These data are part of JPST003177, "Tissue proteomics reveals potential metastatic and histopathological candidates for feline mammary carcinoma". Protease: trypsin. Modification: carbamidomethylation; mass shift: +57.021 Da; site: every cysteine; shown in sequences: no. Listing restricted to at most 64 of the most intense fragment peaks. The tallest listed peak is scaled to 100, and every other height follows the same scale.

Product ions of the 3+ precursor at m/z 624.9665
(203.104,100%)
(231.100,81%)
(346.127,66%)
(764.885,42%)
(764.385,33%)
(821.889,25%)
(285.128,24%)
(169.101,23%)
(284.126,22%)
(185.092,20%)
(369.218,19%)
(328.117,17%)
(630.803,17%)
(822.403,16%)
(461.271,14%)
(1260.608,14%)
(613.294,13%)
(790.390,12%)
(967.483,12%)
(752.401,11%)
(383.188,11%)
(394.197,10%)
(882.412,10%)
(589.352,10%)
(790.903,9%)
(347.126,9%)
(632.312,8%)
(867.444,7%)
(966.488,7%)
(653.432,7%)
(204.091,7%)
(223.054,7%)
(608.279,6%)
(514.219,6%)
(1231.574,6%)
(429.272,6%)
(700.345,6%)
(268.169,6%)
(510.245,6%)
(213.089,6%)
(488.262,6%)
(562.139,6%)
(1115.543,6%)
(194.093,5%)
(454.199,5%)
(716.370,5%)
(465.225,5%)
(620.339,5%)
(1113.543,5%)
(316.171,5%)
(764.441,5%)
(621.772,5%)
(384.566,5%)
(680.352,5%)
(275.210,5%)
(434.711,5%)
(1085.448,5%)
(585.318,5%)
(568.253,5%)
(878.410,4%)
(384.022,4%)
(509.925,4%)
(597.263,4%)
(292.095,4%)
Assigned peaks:
y2 +KK 275.210
y4 +GE 461.271
y6 +YQ 752.401
y8 +VD 966.488
y9 +M[+15.9949] 1113.543
y10 +F 1260.608
y10^2 630.803
y11^2 +V 680.352
y13^2 +PA 764.385
y13^3 509.925
y14^2 +D 821.889
b2 +TE 231.100
b3 +D 346.127
b5 +PA 514.219
b6 +V 613.294
b2-18 213.089
b3-18 328.117
a2 203.104
int(PAV) 268.169
int(DPA) 284.126
y13^2+i 764.885
Top candidate: TEDPAVFM[+15.9949]VDYQGEKK
Match probability: 0.99
Also possible: n/a
Modified residues: oxidation on M8
Formula: C82H125N19O29S
Calculated monoisotopic mass: 1871.8611 Da
Precursor mass error: +8.8 ppm
Share of listed intensity explained: 59%
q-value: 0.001
Order not shown by the fragments: T1-E2, P4-A5, V9-D10, Y11-Q12, G13-E14